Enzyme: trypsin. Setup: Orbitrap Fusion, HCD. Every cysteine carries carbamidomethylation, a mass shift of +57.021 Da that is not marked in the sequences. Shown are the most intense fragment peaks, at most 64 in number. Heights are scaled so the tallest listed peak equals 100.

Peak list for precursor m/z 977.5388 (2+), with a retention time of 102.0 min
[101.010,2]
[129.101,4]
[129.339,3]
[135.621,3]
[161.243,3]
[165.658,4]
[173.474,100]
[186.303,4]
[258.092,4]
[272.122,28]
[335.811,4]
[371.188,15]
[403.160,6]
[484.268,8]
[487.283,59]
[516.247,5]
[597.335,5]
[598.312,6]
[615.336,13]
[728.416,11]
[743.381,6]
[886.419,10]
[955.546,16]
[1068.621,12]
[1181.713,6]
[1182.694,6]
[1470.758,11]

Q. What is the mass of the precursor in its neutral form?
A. Mass (neutral) 1953.063 Da, computed as (m/z − 1.00728) × 2.

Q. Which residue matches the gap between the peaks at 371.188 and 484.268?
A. Spacing 113.080 -> leucine or isoleucine (L/I), residue mass 113.084.

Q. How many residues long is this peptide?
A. The peptide is 18 residues long.

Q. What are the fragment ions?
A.
  487.283 y5
  615.336 y6 +Q
  728.416 y7 +L
  955.546 y9 +NI
  1068.621 y10 +I
  1181.713 y11 +L
  1470.758 y13 +CE
  272.122 b3 +DGV
  371.188 b4 +V
  484.268 b5 +L
  886.419 b8 +CEL
  129.101 y1-H2O
  597.335 y6-H2O
  598.312 y6-NH3
  403.160 int(LCE)

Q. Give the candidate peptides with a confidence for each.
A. DGVVLCELINILQPGSVK
Posterior probability: 99%

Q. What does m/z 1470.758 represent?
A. It is y13 at m/z 1470.758: the last 13 residues (CELINILQPGSVK), charge 1+.